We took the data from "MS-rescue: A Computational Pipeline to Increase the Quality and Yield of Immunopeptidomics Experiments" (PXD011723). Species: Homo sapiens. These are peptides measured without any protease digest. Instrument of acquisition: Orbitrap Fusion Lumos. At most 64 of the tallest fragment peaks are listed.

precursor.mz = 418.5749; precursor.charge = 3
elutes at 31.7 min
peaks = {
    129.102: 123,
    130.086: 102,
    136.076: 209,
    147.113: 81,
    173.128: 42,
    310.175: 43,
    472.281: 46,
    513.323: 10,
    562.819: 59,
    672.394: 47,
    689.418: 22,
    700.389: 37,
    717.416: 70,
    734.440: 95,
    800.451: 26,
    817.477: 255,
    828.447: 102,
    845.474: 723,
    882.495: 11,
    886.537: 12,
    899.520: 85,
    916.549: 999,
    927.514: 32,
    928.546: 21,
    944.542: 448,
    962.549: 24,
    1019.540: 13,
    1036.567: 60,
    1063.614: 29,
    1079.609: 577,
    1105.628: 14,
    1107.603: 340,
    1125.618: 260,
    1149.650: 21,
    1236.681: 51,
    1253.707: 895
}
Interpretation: SIRRGFQVYK (confidence 0.99)
Molecular formula: C57H92N18O14
Calculated mass: 1252.7040 Da
Matched intensity: 87%
Protein: Cytochrome c1, heme protein, mitochondrial (CYC1, P08574)
Order not shown by the fragments: S1-R4, G5-F6
Peak identities: 129.102: y1-H2O | 130.086: y1-NH3 | 136.076: imm(Y) | 147.113: y1 | 173.128: a2 | 310.175: y2 | 513.323: b4 | 689.418: a6 | 700.389: b6-NH3 | 717.416: b6 | 817.477: a7 | 828.447: b7-NH3 | 845.474: b7 | 916.549: a8 | 927.514: b8-NH3 | 944.542: b8 | 1036.567: y8-NH3 | 1079.609: a9 | 1107.603: b9 | 1149.650: y9-NH3 | 1253.707: precursor